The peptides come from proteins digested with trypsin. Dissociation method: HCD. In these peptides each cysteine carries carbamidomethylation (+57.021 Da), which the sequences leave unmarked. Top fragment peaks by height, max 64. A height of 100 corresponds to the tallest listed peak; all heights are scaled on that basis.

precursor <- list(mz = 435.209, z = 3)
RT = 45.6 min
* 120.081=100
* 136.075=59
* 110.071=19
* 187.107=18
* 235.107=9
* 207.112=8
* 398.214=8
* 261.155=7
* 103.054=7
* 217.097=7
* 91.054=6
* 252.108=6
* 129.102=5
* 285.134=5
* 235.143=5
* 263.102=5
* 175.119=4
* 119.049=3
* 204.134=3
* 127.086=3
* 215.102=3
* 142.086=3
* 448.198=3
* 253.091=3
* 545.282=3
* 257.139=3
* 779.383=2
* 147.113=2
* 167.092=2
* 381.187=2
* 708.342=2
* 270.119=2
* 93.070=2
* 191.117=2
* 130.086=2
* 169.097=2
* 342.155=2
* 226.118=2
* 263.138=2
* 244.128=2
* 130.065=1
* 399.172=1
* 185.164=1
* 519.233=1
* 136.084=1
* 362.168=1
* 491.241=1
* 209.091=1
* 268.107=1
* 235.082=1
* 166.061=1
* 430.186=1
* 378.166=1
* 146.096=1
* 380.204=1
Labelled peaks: y1 = 147.113, y2 = 261.155, y3 = 398.214, y4 = 545.282, y5 = 708.342, y6 = 779.383, b2 = 263.102, b3 = 362.168, y1-18 = 129.102, y1-17 = 130.086, y2-17 = 244.128, y3-18 = 380.204, y3-17 = 381.187, a2 = 235.107, internal-DV-28 = 187.107, internal-DV = 215.102, internal-VY-28 = 235.143, internal-HN = 252.108, internal-FH-28 = 257.139, internal-VY = 263.138, internal-FH = 285.134, internal-DVY = 378.166, internal-YFH = 448.198, internal-AYFH = 519.233, imm(H) = 110.071, imm(F) = 120.081, imm(Y) = 136.075
Proposed peptide: FDVYAYFHNK
Conf.: 0.99
Could also be: none close
Elemental formula: C64H82N14O16; Calculated monoisotopic mass: 1302.6033 Da; Cleavages seen: 8 of 9; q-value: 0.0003; Neutral mass: 1302.605 Da; Residues whose order the peaks leave open: F1-D2